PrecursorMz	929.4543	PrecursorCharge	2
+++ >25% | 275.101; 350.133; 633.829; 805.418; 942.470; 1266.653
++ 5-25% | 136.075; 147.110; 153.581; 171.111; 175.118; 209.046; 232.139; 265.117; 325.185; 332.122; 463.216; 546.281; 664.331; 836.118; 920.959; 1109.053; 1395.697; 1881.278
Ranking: {"EYGLEPVQHPSFLEGR": "highly likely"}
Monoisotopic mass: 1856.9057 Da
Mass error: -6.3 ppm
Bonds covered: 7 of 15
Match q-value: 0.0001
Species: Nitrospira moscoviensis
Residues whose order the peaks leave open: E1-G3, P6-Q8, P10-E14
Labelled peaks: {"175.118": "y1", "232.139": "y2", "805.418": "y7", "942.470": "y8", "1266.653": "y11", "633.829": "y11++", "1395.697": "y12", "350.133": "b3", "463.216": "b4", "275.101": "b2-H2O", "332.122": "b3-H2O", "265.117": "a2", "171.111": "int GL", "325.185": "int PVQ", "136.075": "immonium Y"}

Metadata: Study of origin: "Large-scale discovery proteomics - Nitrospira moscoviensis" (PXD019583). The sample was obtained from Nitrospira moscoviensis. Sample details: run type: fraction series; strain: M-1; genome: NZ_CP011801.1; material: cells; medium: NOB mineral salts medium with nitrite; setting: membrane bioreactor, steady state; extract: soluble protein fraction, high pH reversed-phase fractionated; fraction: high pH fraction 4. Digestion was done with trypsin. Mass spectrometer used: Q Exactive.